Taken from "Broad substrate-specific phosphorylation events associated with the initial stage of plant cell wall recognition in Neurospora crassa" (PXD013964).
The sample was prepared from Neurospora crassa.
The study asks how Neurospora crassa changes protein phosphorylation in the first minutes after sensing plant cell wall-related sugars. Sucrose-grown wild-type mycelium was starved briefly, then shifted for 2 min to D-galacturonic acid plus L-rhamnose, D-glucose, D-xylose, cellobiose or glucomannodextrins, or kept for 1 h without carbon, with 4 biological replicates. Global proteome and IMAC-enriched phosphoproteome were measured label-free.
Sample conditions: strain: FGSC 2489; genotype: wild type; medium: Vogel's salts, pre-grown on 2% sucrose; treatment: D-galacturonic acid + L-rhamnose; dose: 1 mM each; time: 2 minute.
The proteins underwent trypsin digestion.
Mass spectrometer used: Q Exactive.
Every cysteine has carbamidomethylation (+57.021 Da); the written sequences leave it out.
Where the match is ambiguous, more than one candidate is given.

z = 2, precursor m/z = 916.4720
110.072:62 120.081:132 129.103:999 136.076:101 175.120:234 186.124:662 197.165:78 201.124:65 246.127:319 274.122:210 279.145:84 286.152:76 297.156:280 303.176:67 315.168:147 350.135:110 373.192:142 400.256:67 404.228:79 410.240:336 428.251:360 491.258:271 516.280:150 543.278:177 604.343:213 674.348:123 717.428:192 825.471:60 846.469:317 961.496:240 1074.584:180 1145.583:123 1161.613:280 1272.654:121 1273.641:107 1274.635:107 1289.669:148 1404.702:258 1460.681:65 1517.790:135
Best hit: (+42.01)-SGKLDQSLDEILSTQR (secure, 99%)
Molecular formula: C76H130N22O30
Precursor mass error: -1.6 ppm
Matched intensity: 62%
Cleavages seen: 13 of 15
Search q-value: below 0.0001
From protein: RNA binding domain-containing protein (NCU01793, Q1K554)
Observed mass: 1830.929 Da
Order not fixed by the main ion series: S1-K3
Peak labels: 175.120 -> y1, 303.176 -> y2, 404.228 -> y3, 491.258 -> y4, 604.343 -> y5, 717.428 -> y6, 846.469 -> y7, 961.496 -> y8, 1074.584 -> y9, 1161.613 -> y10, 1289.669 -> y11, 1404.702 -> y12, 1517.790 -> y13, 315.168 -> b3, 428.251 -> b4, 543.278 -> b5, 286.152 -> y2-17, 1272.654 -> y11-17, 297.156 -> b3-18, 410.240 -> b4-18, 400.256 -> a4, 186.124 -> int GK, 201.124 -> int SL